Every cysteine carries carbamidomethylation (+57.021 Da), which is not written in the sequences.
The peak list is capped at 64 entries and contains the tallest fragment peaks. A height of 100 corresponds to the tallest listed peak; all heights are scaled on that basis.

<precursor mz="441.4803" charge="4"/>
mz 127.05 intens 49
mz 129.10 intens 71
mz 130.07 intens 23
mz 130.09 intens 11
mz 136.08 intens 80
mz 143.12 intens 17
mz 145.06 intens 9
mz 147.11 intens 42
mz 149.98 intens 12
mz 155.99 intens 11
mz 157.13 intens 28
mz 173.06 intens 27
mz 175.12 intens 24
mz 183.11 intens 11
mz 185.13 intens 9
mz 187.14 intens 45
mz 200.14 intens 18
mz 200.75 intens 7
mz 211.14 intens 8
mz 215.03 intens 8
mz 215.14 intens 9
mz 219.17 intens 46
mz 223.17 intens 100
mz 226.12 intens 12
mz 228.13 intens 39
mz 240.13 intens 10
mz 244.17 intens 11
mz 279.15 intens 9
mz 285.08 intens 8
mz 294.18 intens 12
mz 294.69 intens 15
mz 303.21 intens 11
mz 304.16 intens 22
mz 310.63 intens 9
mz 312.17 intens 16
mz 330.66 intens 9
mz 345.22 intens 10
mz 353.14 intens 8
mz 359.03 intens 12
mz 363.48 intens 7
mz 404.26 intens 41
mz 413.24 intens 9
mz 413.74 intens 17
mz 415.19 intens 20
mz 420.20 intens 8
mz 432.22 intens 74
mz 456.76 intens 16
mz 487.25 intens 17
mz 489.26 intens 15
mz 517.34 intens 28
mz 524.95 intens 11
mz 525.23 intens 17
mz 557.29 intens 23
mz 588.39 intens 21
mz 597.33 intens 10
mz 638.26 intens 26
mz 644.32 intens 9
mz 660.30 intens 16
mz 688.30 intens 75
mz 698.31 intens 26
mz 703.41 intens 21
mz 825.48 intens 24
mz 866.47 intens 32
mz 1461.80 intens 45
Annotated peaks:
175.12  y1
303.21  y2
404.26  y3
517.34  y4
588.39  y5
294.69  y5(2+)
703.41  y6
866.47  y7
1461.80  y12
173.06  b2
489.26  y8-H2O(2+)
145.06  a2
136.08  imm Y
Proposed peptides:
  GDEPQKIEYDALTKR	confident, 99%
Elemental formula: C76H123N21O27
Theoretical neutral mass: 1761.8897 Da
Explained intensity: 25%
Bonds covered: 9 of 14
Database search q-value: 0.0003
Source protein: Peptidase family M28 (SAMN05444388_102191, A0A1M5IP66)
Observed mass: 1761.892 Da
Stretches of unproven order: G1-D2, P4-E8

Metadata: In terms of species, the sample is from Flavobacterium johnsoniae. Digest: trypsin. Acquisition instrument: Q Exactive Plus. Fragment m/z values are singly charged equivalents where a charge could be assigned, and as recorded otherwise.